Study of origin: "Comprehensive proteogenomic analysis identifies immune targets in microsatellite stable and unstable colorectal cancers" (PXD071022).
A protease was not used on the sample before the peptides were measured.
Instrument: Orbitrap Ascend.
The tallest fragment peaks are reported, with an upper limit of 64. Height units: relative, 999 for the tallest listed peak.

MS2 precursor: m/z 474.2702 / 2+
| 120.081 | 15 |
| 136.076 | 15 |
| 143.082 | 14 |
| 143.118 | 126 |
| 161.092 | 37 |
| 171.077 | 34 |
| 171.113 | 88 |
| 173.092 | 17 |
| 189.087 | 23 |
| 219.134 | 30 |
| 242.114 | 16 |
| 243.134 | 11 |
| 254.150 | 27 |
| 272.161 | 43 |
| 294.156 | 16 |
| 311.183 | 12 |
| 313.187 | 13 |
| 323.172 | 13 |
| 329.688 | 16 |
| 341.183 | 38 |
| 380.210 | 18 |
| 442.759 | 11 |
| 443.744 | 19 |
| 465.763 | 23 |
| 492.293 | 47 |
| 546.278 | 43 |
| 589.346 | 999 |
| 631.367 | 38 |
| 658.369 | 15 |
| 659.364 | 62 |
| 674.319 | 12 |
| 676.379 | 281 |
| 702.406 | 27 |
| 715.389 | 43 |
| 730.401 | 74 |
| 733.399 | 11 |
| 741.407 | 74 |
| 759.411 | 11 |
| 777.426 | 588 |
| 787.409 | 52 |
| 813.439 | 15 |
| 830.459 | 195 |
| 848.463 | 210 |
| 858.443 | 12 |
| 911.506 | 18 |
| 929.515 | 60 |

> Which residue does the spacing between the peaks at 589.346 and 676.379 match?
A residue mass of 87.032, that of serine (S), matches the observed gap of 87.033.

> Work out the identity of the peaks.
y4 = 492.293; y5 +P = 589.346; y6 +S = 676.379; y7 +T = 777.426; y8 +A = 848.463; b2 +VA = 171.113; b3 +T = 272.161; y6-H2O = 658.369; y6-H2O++ = 329.688; y7-H2O = 759.411; y7-H2O++ = 380.210; y8-H2O = 830.459; b3-H2O = 254.150; b4-H2O = 341.183; a2 = 143.118; TS-CO internal = 161.092; TS-H2O internal = 171.077; AT internal = 173.092; TS internal = 189.087; SPG internal = 242.114; PGR internal = 311.183; immonium F = 120.081

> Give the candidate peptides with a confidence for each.
VATSPGRLF (confidence 99%)

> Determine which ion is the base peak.
The peak at m/z 589.346 is y5: the last 5 residues (PGRLF), charge 1+.

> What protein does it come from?
SUN domain-containing protein 2 (SUN2, Q9UH99), residues 169 to 177.